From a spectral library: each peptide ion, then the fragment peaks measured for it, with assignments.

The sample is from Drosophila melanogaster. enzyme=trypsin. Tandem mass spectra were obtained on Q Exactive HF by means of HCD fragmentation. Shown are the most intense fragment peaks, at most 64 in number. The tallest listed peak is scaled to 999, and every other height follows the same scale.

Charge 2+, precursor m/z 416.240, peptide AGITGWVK
59.112 17,
59.117 17,
59.130 26,
59.134 22,
59.140 19,
59.143 48,
59.153 19,
59.156 17,
59.161 26,
59.164 16,
59.168 45,
59.186 18,
59.197 19,
59.203 20,
59.206 22,
59.229 20,
61.529 17,
61.532 19,
61.551 21,
61.559 22,
61.572 20,
61.586 16,
61.589 18,
61.596 23,
64.035 17,
64.055 19,
64.089 17,
64.094 16,
64.098 20,
66.752 17,
66.779 18,
66.788 18,
66.815 17,
69.661 16,
72.082 26 [Imm-V],
86.097 999 [Imm-L/I],
101.071 28 [a2],
110.072 56,
120.081 535,
129.066 58 [b2],
129.103 55 [y1-18],
130.086 21 [y1-17],
132.102 17,
143.118 58,
147.113 65 [y1],
159.091 70 [Imm-W],
167.093 21,
186.087 19,
187.145 17 [int. IT-28],
195.088 96,
215.139 18 [int. IT],
216.123 22,
220.171 181,
233.165 129,
244.107 23 [int. GW],
246.181 86 [y2],
253.096 18,
308.171 16,
310.114 26,
345.156 124 [int. TGW],
423.200 18,
444.223 17 [int. TGWV],
489.281 62 [y4],
590.331 150 [y5]
Match confidence: 95%

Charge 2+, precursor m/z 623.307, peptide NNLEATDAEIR
86.097 428 [Imm-L/I],
87.056 129 [a1],
88.040 51 [Imm-D],
102.056 87 [Imm-E],
110.072 330,
126.299 40,
129.102 119,
130.087 36,
136.075 65,
147.113 50,
154.356 38,
155.834 44,
157.133 57,
158.093 49 [y1-17],
175.119 476 [y1],
184.072 230,
195.040 153,
201.098 43 [a2],
212.066 367 [b2-17],
215.139 57 [int. LE-28],
221.104 233,
229.093 898 [b2],
229.118 57,
235.119 389,
243.133 52 [int. LE],
274.429 39,
280.128 56,
288.203 347 [y2],
297.155 124,
302.777 37,
307.142 44,
308.125 65,
324.167 44 [b3-18],
325.150 295 [b3-17],
342.177 373 [b3],
348.203 58,
350.145 112,
380.194 55,
421.184 52,
426.199 48,
449.250 112,
454.194 40 [b4-17],
466.281 58,
488.283 419 [y4],
492.215 37,
563.331 52,
603.313 192 [y5],
604.790 38,
606.342 294,
690.341 44,
704.355 422 [y6],
757.382 52 [y7-18],
762.951 38,
770.421 124,
775.395 999 [y7],
841.418 38,
886.426 144 [y8-18],
904.440 869 [y8],
906.459 36,
933.441 62,
981.495 41,
1017.521 438 [y9],
1061.475 36,
1158.069 36
Match confidence: 99%

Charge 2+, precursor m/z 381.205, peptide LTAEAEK
54.756 12,
60.045 16,
69.071 14,
70.066 51,
72.082 324,
74.061 18 [Imm-T],
84.045 55 [Imm-E-18],
84.081 64 [Imm-K-17],
86.097 999 [Imm-L/I],
86.102 19,
87.056 39,
102.056 39 [Imm-E],
110.072 23,
125.108 16,
129.103 85 [y1-18],
130.087 62 [y1-17],
142.123 96,
147.113 119 [y1],
152.107 50,
158.092 13,
169.134 15,
173.093 44 [int. TA],
175.119 59,
185.164 13,
187.144 158 [a2],
197.128 54 [b2-18],
199.180 19,
201.087 53 [int. AE],
212.103 13,
214.119 41,
215.139 53 [b2],
219.815 14,
219.831 47,
219.856 99,
229.094 13,
234.145 47,
238.076 51,
241.084 17,
255.082 19,
258.145 42 [y2-18],
266.071 99,
272.124 20 [int. AEA],
276.160 73,
280.107 17,
283.629 13,
284.126 12,
288.620 36,
319.197 15,
328.163 12,
331.169 20,
333.212 19,
347.192 102 [y3],
362.202 38,
371.207 46,
373.173 20 [int. TAEA],
404.226 23,
432.278 12,
476.233 16 [y4],
501.240 14,
509.159 41,
510.155 13,
518.268 20,
547.275 99 [y5],
648.320 45 [y6]
Match confidence: 99%